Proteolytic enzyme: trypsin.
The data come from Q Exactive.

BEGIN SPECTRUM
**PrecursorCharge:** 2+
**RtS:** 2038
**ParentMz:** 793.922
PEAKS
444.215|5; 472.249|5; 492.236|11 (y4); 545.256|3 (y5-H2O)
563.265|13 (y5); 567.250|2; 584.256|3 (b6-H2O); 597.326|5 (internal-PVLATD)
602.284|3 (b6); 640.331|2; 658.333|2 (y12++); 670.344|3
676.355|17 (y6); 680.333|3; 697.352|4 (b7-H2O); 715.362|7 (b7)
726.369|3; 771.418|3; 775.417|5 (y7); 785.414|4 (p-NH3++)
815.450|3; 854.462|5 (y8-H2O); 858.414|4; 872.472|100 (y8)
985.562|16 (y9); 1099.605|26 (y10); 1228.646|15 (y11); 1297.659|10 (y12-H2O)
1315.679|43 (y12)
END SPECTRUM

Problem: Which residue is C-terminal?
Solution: That is lysine (K).

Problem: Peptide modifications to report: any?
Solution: No, none to report.

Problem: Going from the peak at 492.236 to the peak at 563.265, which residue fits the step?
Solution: Gap 71.029: alanine (A), residue mass 71.037.

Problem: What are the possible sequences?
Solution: ATVSENLPVLATDEK
Est. probability: 99%

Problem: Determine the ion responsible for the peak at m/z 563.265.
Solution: That's y5 at m/z 563.265, in other words the last 5 residues (ATDEK), charge 1+.

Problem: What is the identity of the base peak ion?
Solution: Peak at m/z 872.472, assigned y8: the last 8 residues (PVLATDEK), charge 1+.

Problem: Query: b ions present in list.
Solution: b6 and b7.